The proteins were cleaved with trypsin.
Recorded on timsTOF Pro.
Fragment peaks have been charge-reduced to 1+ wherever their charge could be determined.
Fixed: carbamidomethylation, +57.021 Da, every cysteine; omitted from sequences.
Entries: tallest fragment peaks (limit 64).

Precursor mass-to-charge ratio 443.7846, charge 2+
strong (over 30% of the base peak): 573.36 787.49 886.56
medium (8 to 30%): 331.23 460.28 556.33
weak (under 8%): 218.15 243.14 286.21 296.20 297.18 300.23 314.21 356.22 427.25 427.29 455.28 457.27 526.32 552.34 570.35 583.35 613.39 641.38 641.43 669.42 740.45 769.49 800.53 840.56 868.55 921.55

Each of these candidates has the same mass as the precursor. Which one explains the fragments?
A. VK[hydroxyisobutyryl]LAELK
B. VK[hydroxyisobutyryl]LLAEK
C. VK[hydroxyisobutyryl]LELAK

C

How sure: 0.90
Annotation: 218.15 y(2) | 243.14 internal-LE | 286.21 a(2) | 296.20 b(2)-H2O | 297.18 b(2)-NH3 | 314.21 b(2) | 331.23 y(3) | 356.22 internal-LEL | 427.25 internal-LELA | 427.29 b(3) | 457.27 internal-K[hydroxyisobutyryl]LE | 460.28 y(4) | 556.33 b(4) | 570.35 internal-K[hydroxyisobutyryl]LEL | 573.36 y(5) | 641.43 a(5) | 669.42 b(5) | 740.45 b(6) | 769.49 y(6)-H2O | 787.49 y(6) | 886.56 p